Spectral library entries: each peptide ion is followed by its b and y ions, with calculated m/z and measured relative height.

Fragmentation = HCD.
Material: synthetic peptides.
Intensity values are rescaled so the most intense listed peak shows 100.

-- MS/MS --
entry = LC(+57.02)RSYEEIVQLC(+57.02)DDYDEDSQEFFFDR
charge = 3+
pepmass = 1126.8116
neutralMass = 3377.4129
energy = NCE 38
Mass,RelativeIntensity,Annotation
175.119,54,y1
274.122,9,b2
290.146,13,y2
405.184,4,b6^2
430.223,7,b3
437.214,21,y3
469.705,6,b7^2
526.247,3,b8^2
584.283,24,y4
680.318,5,b5
731.351,22,y5
809.361,21,b6
860.394,12,y6
938.404,100,b7
988.452,8,y7
1051.488,43,b8
1075.484,29,y8
1150.556,20,b9
1190.511,10,y9
1278.615,14,b10
1319.554,10,y10
1391.699,4,b11
1434.581,12,y11
1597.644,5,y12
1827.698,4,y14

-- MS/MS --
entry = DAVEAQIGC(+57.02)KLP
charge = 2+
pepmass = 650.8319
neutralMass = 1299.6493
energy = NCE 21
Mass,RelativeIntensity,Annotation
116.071,74,y1
187.071,6,b2
229.155,7,y2
286.140,14,b3
357.250,5,y3
415.182,12,b4
486.219,8,b5
508.266,2,y9^2
517.280,2,y4
536.758,100,b10^2
557.800,4,y10^2
574.302,9,y5
593.300,25,b11^2
614.278,19,b6
687.386,4,y6
727.362,27,b7
784.384,4,b8
815.444,3,y7
886.482,7,y8
944.414,15,b9
1015.524,8,y9
1072.509,44,b10
1114.593,1,y10
1185.593,76,b11

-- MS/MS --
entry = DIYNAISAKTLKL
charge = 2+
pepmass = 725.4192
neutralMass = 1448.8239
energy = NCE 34
Mass,RelativeIntensity,Annotation
132.102,6,y1
229.118,100,b2
260.197,64,y2
373.281,9,y3
392.182,33,b3
474.329,27,y4
506.225,27,b4
529.832,9,y10^2
577.262,82,b5
602.424,21,y5
611.364,21,y11^2
673.461,21,y6
690.346,6,b6
760.493,94,y7
873.577,55,y8
944.614,36,y9
1058.657,36,y10
1077.557,9,b10
1190.642,3,b11
1221.720,18,y11

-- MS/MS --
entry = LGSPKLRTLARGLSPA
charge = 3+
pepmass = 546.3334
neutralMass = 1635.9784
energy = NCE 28
Mass,RelativeIntensity,Annotation
171.113,18,b2
187.108,19,y2
258.145,12,b3
274.140,3,y3
376.742,3,b7^2
427.266,1,b8^2
521.312,3,y10^2
577.854,7,y11^2
597.378,5,b11^2
641.901,7,y12^2
671.383,3,y7
682.430,4,b13^2
690.428,90,y13^2
725.946,30,b14^2
733.944,33,y14^2
762.454,100,y15^2

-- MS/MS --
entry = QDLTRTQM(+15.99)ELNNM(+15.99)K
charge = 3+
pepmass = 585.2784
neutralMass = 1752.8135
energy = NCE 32
Mass,RelativeIntensity,Annotation
147.113,57,y1
244.093,29,b2
294.148,43,y2
408.191,29,y3
458.225,29,b4
522.234,86,y4
616.801,43,b10^2
635.318,86,y5
648.805,43,y10^2
699.329,100,y11^2
715.373,57,b6
755.871,86,y12^2
764.361,71,y6
813.385,43,y13^2
911.396,29,y7

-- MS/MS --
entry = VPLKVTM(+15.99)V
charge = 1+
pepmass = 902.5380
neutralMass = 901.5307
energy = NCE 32
Mass,RelativeIntensity,Annotation
197.128,35,b2
265.122,6,y2
310.213,20,b3
366.169,7,y3
438.307,88,b4
537.376,100,b5
593.333,26,y5
638.424,31,b6
785.459,20,b7
803.470,24,y7

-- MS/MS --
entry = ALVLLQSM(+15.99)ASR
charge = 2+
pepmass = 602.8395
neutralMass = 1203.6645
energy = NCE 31
Mass,RelativeIntensity,Annotation
175.119,7,y1
185.128,100,b2
262.151,9,y2
284.197,93,b3
333.188,8,y3
348.161,3,y6^2
397.281,35,b4
404.703,13,y7^2
461.245,7,y8^2
480.223,9,y4
510.365,6,b5
510.779,3,y9^2
567.255,46,y5
695.314,90,y6
808.398,95,y7
921.482,78,y8
1020.551,26,y9

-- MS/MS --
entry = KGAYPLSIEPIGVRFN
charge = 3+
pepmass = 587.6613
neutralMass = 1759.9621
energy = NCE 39
Mass,RelativeIntensity,Annotation
133.061,10,y1
257.161,2,b3
259.142,3,b5^2
280.129,2,y2
359.200,2,b7^2
401.732,12,y7^2
420.224,30,b4
436.230,7,y3
480.263,2,b9^2
517.277,7,b5
535.299,6,y4
585.332,1,b11^2
592.320,78,y5
630.361,16,b6
671.380,4,y12^2
705.404,32,y6
717.393,36,b7
802.457,100,y7
830.477,18,b8
931.500,11,y8
959.520,11,b9
1044.584,1,y9
1056.572,2,b10

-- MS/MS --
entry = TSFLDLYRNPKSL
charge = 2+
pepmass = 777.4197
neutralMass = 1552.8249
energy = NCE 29
Mass,RelativeIntensity,Annotation
189.087,47,b2
219.134,19,y2
336.155,72,b3
347.229,8,y3
444.282,47,y4
449.239,19,b4
495.790,8,y8^2
564.266,33,b5
609.846,11,y10^2
668.356,25,b11^2
677.350,8,b6
683.380,33,y11^2
711.872,97,b12^2
714.426,42,y6
726.896,14,y12^2
877.489,61,y7
990.573,47,y8
996.515,31,b8
1105.600,100,y9
1110.558,94,b9
1218.684,36,y10
1335.706,14,b11
1365.753,14,y11

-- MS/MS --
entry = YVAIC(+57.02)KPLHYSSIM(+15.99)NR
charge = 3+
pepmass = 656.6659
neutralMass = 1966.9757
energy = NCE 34
Mass,RelativeIntensity,Annotation
175.119,13,y1
263.139,100,b2
289.162,5,y2
334.176,48,b3
436.197,5,y3
447.260,2,b4
512.237,30,y8^2
549.281,5,y4
568.779,6,y9^2
617.306,38,y10^2
636.313,28,y5
681.353,25,y11^2
723.345,43,y6
761.369,43,y12^2
817.911,22,y13^2
853.429,63,y14^2
886.409,49,y7
902.964,6,y15^2
1023.468,21,y8
1082.582,2,b9
1136.552,7,y9
1233.604,63,y10
1361.699,3,y11
1521.730,2,y12

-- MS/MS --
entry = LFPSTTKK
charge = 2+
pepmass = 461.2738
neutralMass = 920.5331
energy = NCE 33
Mass,RelativeIntensity,Annotation
147.113,18,y1
261.160,9,b2
275.208,8,y2
331.198,48,y6^2
376.255,7,y3
404.732,3,y7^2
477.303,10,y4
564.335,25,y5
661.388,100,y6
775.435,1,b7
808.456,7,y7

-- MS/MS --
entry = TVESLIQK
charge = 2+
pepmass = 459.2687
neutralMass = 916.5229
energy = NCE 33
Mass,RelativeIntensity,Annotation
147.113,28,y1
201.123,92,b2
275.171,33,y2
330.166,23,b3
388.255,17,y3
501.340,7,y4
588.372,24,y5
717.414,100,y6
816.483,6,y7